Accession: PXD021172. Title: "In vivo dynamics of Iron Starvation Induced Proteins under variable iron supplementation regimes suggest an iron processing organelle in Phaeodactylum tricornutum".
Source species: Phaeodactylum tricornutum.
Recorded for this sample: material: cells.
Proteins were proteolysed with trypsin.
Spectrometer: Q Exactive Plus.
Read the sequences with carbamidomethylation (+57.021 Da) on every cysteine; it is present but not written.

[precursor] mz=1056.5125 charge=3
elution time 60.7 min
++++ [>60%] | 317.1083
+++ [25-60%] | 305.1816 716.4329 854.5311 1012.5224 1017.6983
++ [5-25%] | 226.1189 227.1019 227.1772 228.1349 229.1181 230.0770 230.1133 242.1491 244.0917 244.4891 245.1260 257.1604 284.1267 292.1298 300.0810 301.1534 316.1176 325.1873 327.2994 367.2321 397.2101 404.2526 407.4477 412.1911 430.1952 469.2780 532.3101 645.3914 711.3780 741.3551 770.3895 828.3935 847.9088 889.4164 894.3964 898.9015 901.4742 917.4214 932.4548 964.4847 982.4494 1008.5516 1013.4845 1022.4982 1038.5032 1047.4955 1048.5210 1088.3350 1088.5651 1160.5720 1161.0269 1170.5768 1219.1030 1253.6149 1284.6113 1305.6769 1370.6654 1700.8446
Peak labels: y3 +GTK (305.1816), y4 +V (404.2526), y5 +Q (532.3101), y6 +L (645.3914), y7 +A (716.4329), y22^2+ (1219.1030), b3 +SND (317.1083), b4 +I (430.1952), b15^2+ (847.9088), y21-H2O^2+ (1160.5720), b3-NH3 (300.0810), b16-H2O^2+ (889.4164), b21-H2O^2+ (1161.0269)
Peptide candidates: {"SNDIETAVIHHFESNTNDANELALQVGTK": "highly likely, 90%"}
Modified residues: none | Theoretical neutral mass: 3166.5167 Da | Error: -0.3 ppm | Observed mass: 3166.516 Da